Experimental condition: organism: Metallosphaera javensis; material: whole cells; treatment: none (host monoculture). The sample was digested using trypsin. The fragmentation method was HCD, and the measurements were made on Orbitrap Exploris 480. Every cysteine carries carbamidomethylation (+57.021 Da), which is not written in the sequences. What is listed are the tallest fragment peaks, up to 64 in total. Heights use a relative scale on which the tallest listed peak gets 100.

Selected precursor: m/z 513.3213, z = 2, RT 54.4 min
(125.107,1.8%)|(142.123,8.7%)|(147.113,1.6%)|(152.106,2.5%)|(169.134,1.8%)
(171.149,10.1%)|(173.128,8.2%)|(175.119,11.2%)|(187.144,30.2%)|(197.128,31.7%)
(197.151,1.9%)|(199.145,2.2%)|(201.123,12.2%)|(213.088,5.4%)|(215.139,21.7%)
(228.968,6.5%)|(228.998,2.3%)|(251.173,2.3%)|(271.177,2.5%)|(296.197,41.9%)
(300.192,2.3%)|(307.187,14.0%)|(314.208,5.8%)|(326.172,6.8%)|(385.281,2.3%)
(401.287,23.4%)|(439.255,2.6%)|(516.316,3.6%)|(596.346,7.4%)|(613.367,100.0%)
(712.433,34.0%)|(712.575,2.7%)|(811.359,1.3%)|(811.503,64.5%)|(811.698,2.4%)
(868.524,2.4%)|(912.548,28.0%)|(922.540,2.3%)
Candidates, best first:
* ITVVPDIIR - secure, 99%
Modifications: none | Formula: C47H84N12O13 | Calculated mass: 1024.6281 Da | Error: -0.0 ppm | Share of listed intensity explained: 92% | Bonds covered: 7 of 8 | Observed mass: 1024.628 Da | Order not shown by the fragments: none
Ion assignments:
int(VV-CO)	171.149
int(TV-CO)	173.128
y1	175.119
a2	187.144
b2-H2O	197.128
int(VV)	199.145
int(TV)	201.123
int(PD)	213.088
b2	215.139
y2-NH3	271.177
b3-H2O	296.197
int(TVV)	300.192
y5++	307.187
b3	314.208
int(PDI)	326.172
y3	401.287
int(PDII)	439.255
y4	516.316
y5-NH3	596.346
y5	613.367
y6	712.433
y7	811.503
y8	912.548